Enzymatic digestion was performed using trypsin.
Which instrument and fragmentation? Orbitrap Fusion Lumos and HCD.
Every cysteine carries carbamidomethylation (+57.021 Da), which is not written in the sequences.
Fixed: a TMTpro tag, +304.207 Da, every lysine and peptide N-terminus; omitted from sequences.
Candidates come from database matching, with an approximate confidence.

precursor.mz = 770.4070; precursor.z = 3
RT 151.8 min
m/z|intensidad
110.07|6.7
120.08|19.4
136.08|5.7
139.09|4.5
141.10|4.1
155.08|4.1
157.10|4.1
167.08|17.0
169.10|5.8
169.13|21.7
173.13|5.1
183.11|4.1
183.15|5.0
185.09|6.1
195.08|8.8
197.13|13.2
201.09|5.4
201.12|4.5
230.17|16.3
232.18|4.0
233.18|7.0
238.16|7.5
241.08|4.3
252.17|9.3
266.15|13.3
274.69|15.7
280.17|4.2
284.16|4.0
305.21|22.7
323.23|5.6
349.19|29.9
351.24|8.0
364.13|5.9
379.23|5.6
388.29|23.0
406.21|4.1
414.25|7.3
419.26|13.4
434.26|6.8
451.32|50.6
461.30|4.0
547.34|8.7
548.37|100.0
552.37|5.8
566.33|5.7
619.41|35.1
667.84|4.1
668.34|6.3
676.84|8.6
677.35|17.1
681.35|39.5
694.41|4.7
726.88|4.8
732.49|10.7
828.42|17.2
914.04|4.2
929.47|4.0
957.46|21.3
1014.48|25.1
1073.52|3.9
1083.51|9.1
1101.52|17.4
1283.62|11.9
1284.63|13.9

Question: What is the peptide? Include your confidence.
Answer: NFDFEGSLS[+79.9663]PVIAPK
Confidence: firm, 98%
Close rivals: none found

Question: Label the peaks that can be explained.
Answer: 451.32 -> y_1, 548.37 -> y_2, 274.69 -> y_2++, 619.41 -> y_3, 732.49 -> y_4, 419.26 -> b_1, 566.33 -> b_2, 681.35 -> b_3, 828.42 -> b_4, 957.46 -> b_5, 1014.48 -> b_6, 1101.52 -> b_7, 1083.51 -> b_7-H2O, 1283.62 -> b_9-H3PO4, 929.47 -> a_5, 1073.52 -> a_7, 141.10 -> internal-AP-CO, 169.10 -> internal-AP, 169.13 -> internal-PV-CO, 173.13 -> internal-SL-CO, 183.11 -> internal-SL-H2O, 197.13 -> internal-PV, 201.12 -> internal-SL, 364.13 -> internal-S[+79.9663]PV, 120.08 -> Imm-F, 305.21 -> intact tag, 1284.63 -> b_9-H3PO4 13C

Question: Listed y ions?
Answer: y1, y2, y3 and y4.

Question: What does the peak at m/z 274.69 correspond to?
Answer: Peak at m/z 274.69, assigned y_2++: the last 2 residues (PK), charge 2+.

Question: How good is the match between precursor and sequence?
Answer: Theoretical m/z 770.4073; mass error -0.4 ppm.